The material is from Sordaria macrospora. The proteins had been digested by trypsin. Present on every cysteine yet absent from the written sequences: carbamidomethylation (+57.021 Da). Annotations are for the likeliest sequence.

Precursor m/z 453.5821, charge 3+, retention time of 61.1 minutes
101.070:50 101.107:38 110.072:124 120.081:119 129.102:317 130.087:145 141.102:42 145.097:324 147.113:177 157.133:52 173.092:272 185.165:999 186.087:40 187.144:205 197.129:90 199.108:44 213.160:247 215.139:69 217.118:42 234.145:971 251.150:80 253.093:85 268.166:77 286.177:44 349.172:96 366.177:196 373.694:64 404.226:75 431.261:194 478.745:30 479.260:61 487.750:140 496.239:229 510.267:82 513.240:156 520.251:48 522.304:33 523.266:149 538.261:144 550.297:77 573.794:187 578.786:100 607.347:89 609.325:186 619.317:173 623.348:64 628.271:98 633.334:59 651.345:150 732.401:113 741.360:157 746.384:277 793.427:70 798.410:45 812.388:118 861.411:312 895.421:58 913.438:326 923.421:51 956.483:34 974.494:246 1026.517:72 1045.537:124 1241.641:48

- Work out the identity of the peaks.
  [(147.11, "y_1 +K"), (234.15, "y_2 +S"), (349.17, "y_3 +D"), (496.24, "y_4 +F"), (609.33, "y_5 +L"), (746.38, "y_6 +H"), (373.69, "y_6^2"), (861.41, "y_7 +D"), (974.49, "y_8 +L"), (487.75, "y_8^2"), (1045.54, "y_9 +A"), (523.27, "y_9^2"), (573.79, "y_10^2 +T"), (213.16, "b_2 +VL"), (129.10, "y_1-18"), (130.09, "y_1-17"), (217.12, "y_2-17"), (956.48, "y_8-18"), (478.75, "y_8-18^2"), (1241.64, "y_11-18"), (732.40, "b_7-18"), (185.17, "a_2"), (145.10, "internal TA-28"), (173.09, "internal TA"), (187.14, "internal LT-28"), (197.13, "internal LT-18"), (215.14, "internal LT"), (251.15, "internal HL"), (253.09, "internal DH"), (268.17, "internal LTA-18"), (286.18, "internal LTA"), (366.18, "internal LDH"), (479.26, "internal LDHL"), (101.11, "Imm-K"), (110.07, "Imm-H"), (120.08, "Imm-F")]

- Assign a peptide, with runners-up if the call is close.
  {"VLTALDHLFDSK": "99%"}

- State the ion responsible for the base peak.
  It is a_2 at m/z 185.165: the first 2 residues (VL), charge 1+, minus CO.

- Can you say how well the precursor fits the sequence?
  The deviation from the calculated m/z of 453.5820 is +0.2 ppm.

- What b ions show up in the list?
  b2.